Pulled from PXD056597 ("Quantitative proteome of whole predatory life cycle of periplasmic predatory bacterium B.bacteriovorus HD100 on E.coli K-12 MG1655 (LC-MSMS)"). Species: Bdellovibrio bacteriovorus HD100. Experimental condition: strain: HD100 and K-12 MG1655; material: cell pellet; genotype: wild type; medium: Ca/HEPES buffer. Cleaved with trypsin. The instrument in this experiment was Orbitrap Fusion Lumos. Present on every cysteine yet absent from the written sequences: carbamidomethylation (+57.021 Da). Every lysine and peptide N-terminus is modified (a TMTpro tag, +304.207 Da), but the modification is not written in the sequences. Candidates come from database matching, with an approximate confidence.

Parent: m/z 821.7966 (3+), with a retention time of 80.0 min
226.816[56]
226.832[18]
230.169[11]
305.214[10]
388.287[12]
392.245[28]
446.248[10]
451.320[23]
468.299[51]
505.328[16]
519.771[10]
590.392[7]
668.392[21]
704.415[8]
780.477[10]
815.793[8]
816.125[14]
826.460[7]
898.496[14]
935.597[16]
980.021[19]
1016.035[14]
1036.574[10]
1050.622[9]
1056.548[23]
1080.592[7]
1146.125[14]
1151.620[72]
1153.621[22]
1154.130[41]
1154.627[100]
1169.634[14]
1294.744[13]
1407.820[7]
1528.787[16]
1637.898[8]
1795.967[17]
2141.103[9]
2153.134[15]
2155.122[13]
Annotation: 451.320 is y1 +K; 935.597 is y5; 468.299 is y5^2+; 1050.622 is y6 +D; 1294.744 is y8 +ML; 1407.820 is y9 +I; 704.415 is y9^2+; 1637.898 is y11 +TE; 1795.967 is y13 +GT; 898.496 is y13^2+; 980.021 is y14^2+ +Y; 1036.574 is y15^2+ +L; 392.245 is b1 +S; 505.328 is b2 +L; 668.392 is b3 +Y; 826.460 is b5 +GT; 1056.548 is b7 +TE; 1169.634 is b8 +I; 1528.787 is b11 +MLD; 590.392 is y2-NH3; 1151.620 is b8-H2O; 815.793 is precursor-H2O^3+; 816.125 is precursor-NH3^3+; 305.214 is cleaved tag
Candidate: SLYGTTEIMLDQSIRK [confident]
Formula: C96[13C]14H185N23[15N]4O33S | Calculated mass: 2462.3700 Da | Precursor mass error: -0.8 ppm | Protein match: Putative serine protease (Bd2535, Q6MK75) | Order not shown by the fragments: G4-T5, T6-E7, M9-L10, Q12-R15